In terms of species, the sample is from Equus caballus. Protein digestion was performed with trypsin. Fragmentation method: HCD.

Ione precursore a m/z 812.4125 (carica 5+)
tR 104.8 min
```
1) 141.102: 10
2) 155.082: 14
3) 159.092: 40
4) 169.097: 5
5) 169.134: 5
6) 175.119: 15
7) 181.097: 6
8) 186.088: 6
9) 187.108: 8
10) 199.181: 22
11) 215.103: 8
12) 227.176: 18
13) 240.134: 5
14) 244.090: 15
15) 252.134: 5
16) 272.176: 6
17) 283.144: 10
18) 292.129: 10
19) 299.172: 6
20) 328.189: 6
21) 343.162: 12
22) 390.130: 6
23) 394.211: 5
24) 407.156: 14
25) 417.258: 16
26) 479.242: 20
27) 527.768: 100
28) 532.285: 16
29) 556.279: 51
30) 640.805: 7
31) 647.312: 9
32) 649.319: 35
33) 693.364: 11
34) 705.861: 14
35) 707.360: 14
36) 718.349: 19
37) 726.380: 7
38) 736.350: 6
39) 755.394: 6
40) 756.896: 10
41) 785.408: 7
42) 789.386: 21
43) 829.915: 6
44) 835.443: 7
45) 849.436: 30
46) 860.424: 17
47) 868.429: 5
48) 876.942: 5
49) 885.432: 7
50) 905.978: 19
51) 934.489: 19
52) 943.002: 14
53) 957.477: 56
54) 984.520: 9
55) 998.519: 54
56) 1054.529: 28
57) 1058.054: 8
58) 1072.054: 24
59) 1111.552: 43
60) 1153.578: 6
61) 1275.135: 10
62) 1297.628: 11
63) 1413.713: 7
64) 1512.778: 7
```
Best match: LLLQDTDRFSSHVGGALGQFYQDVLWGPPAAADDNKR, probability 99%
Mods: none
Monoisotopic mass: 4057.0082 Da
Mass error: +4.4 ppm
Share of listed intensity explained: 87%
Cleavages seen: 23 of 36
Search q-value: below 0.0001
Taxon: Equus caballus
Stretches of unproven order: L3-H12, G15-A16, Q22-D23, N35-K36
What each peak is: int PA-CO = 141.102, int GP = 155.082, imm. W = 159.092, int PA = 169.097, y1 = 175.119, int GQ = 186.088, int DV-CO = 187.108, a2 = 199.181, int DV = 215.103, b2 = 227.176, int PAA = 240.134, int GPP = 252.134, int YQ = 292.129, int LGQ = 299.172, int DVL = 328.189, int QDV = 343.162, int YQD = 407.156, y3 = 417.258, y9²⁺ = 479.242, y10²⁺ = 527.768, y4 = 532.285, y11²⁺ = 556.279, y12-NH3²⁺ = 640.805, y5 = 647.312, y12²⁺ = 649.319, y13²⁺ = 705.861, b12²⁺ = 707.360, y6 = 718.349, y14²⁺ = 755.394, b13²⁺ = 756.896, b14²⁺ = 785.408, y7 = 789.386, b16²⁺ = 849.436, y8 = 860.424, y16-NH3²⁺ = 868.429, y16²⁺ = 876.942, b17²⁺ = 905.978, b18²⁺ = 934.489, y9 = 957.477, b19²⁺ = 998.519, y10 = 1054.529, b20²⁺ = 1072.054, y11 = 1111.552, b21²⁺ = 1153.578, b23²⁺ = 1275.135, y12 = 1297.628, b12 = 1413.713, b13 = 1512.778